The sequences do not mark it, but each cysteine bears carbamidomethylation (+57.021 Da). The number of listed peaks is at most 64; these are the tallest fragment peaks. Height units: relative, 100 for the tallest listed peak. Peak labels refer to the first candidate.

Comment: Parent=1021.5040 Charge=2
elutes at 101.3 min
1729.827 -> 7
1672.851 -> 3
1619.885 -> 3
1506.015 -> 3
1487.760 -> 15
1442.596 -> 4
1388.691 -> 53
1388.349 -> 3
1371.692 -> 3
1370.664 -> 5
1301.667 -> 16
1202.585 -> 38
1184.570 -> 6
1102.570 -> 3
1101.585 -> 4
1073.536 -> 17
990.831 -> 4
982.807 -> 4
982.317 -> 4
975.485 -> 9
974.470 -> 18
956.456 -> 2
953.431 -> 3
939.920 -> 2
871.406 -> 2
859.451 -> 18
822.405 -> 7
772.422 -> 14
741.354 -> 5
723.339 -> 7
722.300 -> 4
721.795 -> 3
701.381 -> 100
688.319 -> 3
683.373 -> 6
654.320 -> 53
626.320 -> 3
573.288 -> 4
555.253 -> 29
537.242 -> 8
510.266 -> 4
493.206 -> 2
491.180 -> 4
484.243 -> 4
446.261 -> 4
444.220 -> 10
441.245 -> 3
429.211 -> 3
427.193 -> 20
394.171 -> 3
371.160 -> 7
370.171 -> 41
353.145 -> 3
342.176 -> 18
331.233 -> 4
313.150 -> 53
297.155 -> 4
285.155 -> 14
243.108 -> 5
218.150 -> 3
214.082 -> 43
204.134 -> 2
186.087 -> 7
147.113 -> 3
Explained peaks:
147.113 → y1 +K
218.150 → y2 +A
331.233 → y3 +L
446.261 → y4 +D
701.381 → y7 +PGT
772.422 → y8 +A
859.451 → y9 +S
974.470 → y10 +D
1073.536 → y11 +V
1202.585 → y12 +E
1301.667 → y13 +V
1388.691 → y14 +S
1487.760 → y15 +V
1672.851 → y17 +GQ
214.082 → b2 +(+27.99)-GQ
313.150 → b3 +V
370.171 → b4 +G
427.193 → b5 +G
555.253 → b6 +Q
654.320 → b7 +V
741.354 → b8 +S
683.373 → y7-H2O
956.456 → y10-H2O
1184.570 → y12-H2O
1370.664 → y14-H2O
353.145 → b4-NH3
537.242 → b6-H2O
723.339 → b8-H2O
822.405 → b9-H2O
186.087 → a2
285.155 → a3
342.176 → a4
243.108 → GGQ internal
484.243 → PGTDL internal
Likeliest peptide: (+27.99)-GQVGGQVSVEVDSAPGTDLAK, probable, 90%
Modifications: formylation on the N-terminus; Cleavages seen: 17 of 20; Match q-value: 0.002; Taxon: Homo sapiens; Precursor neutral mass: 2040.993 Da; Residues whose order the peaks leave open: G1-Q2, P15-T17

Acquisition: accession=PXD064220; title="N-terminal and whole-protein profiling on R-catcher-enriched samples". The material is from Homo sapiens. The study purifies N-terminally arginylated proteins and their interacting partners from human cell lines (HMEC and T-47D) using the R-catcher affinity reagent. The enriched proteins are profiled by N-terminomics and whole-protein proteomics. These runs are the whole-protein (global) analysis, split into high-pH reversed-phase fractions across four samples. Sample conditions: material: cell line lysate, R-catcher-enriched proteins; treatment: R-catcher pull-down (N-terminal arginylation binder); extract: whole-protein tryptic digest, high-pH RPLC fractionated; fraction: high-pH fraction 05. Protease for the digest: trypsin. Acquisition: HCD on Q Exactive.